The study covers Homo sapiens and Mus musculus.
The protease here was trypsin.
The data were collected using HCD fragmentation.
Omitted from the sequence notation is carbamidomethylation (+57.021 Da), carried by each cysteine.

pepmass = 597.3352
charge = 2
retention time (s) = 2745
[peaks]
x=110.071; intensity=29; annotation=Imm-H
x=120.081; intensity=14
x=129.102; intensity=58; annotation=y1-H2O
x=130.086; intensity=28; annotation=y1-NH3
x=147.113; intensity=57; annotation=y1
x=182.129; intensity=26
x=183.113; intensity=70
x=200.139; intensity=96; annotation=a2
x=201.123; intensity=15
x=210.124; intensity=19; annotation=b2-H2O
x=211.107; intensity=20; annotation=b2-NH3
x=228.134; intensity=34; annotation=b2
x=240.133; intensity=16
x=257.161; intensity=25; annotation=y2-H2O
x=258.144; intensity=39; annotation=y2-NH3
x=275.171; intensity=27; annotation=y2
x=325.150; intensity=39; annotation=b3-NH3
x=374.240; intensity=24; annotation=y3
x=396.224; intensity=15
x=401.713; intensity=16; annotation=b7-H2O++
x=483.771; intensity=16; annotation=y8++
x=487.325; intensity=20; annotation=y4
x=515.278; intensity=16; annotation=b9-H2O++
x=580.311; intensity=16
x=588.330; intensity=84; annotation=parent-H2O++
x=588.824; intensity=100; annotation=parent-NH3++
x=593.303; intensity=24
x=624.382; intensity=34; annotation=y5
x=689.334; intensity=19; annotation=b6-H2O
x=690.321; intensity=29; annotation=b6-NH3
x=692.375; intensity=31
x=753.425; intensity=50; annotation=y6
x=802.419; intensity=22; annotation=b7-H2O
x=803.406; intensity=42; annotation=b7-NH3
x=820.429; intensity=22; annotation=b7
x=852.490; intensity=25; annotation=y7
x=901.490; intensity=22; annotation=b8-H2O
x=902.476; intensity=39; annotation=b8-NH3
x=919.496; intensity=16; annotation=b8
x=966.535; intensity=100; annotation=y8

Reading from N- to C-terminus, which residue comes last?
It is lysine (K).

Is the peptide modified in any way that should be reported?
No, none.

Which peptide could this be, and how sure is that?
QVNVEHLVQK (secure, 99%)

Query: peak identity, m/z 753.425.
That's y6 at m/z 753.425, in other words the last 6 residues (EHLVQK), charge 1+.